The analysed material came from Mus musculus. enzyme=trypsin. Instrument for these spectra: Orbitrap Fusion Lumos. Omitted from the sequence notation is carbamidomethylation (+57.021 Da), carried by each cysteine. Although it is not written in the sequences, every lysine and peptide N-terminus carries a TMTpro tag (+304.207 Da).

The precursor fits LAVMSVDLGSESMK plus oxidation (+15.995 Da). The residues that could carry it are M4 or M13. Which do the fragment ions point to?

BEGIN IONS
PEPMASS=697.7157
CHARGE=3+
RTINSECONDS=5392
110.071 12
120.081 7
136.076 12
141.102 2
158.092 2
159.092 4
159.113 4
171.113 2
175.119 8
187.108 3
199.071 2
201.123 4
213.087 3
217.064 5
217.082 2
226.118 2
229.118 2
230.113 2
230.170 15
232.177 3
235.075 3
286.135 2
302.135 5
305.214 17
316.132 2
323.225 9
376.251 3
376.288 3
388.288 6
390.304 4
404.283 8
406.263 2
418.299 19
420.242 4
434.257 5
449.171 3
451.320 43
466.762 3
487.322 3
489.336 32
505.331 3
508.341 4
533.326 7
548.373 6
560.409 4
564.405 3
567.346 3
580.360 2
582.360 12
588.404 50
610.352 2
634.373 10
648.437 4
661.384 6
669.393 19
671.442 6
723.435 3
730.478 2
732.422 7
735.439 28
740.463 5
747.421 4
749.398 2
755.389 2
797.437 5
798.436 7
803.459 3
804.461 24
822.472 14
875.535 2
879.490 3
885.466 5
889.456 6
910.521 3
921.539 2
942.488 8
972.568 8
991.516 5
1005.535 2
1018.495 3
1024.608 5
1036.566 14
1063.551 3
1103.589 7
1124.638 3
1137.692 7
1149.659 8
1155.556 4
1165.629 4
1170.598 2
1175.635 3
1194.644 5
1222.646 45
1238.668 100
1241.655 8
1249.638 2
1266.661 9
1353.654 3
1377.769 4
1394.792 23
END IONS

The site turns out to be M4: LAVM[Oxidation]SVDLGSESMK. y3 at 669.393, b4 at 735.439 and b5 at 822.472 can be matched with the modification on M4, but not with it on M13.

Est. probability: 99%
Marked peaks:
  302.135 internal SVD
  305.214 intact tag
  390.304 a1
  418.299 b1
  449.171 internal M[Oxidation]SVD
  451.320 y1
  489.336 b2
  560.409 a3
  582.360 y2
  588.404 b3
  669.393 y3
  671.442 b4-CH4SO
  735.439 b4
  798.436 y4
  804.461 b5-H2O
  822.472 b5
  885.466 y5
  921.539 b6
  942.488 y6
  972.568 b7-CH4SO
  1036.566 b7
  1149.659 b8
  1170.598 y8